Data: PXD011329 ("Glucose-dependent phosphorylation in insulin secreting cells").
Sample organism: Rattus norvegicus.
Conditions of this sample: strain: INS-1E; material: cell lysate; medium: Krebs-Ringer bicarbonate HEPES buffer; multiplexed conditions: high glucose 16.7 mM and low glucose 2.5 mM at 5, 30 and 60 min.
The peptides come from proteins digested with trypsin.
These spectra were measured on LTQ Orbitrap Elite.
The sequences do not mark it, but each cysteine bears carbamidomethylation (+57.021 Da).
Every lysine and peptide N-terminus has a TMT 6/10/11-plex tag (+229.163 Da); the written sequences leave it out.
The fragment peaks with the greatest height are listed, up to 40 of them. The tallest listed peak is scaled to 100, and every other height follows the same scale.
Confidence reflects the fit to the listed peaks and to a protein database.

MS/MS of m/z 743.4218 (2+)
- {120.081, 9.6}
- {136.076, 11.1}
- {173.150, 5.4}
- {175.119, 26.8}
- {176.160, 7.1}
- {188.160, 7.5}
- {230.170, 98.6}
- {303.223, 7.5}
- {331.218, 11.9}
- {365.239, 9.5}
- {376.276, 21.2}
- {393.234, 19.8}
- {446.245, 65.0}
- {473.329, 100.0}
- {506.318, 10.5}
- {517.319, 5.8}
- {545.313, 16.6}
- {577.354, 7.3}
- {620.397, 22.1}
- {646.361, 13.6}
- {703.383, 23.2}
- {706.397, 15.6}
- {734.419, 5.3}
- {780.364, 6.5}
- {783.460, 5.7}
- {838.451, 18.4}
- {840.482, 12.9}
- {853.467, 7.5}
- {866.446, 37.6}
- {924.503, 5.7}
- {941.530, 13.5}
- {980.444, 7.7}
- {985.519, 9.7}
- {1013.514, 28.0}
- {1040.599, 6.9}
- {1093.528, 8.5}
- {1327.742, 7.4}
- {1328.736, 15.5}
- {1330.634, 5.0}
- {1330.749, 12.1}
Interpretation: TDVTGYFPK
Probability: 99%
Modified residues: only the fixed ones | Intensity explained: 75% | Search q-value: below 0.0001 | Measured neutral mass: 1484.829 Da
Peak labels:
- F immonium, 120.081
- Y immonium, 136.076
- intact tag, 230.170
- a1, 303.223
- b1, 331.218
- y1, 376.276
- b2, 446.245
- y2, 473.329
- a3, 517.319
- b3, 545.313
- y3, 620.397
- b4, 646.361
- b5, 703.383
- parent-H2O²⁺, 734.419
- y4, 783.460
- a6, 838.451
- y5, 840.482
- b6, 866.446
- y6-NH3, 924.503
- y6, 941.530
- a7, 985.519
- b7, 1013.514
- y7, 1040.599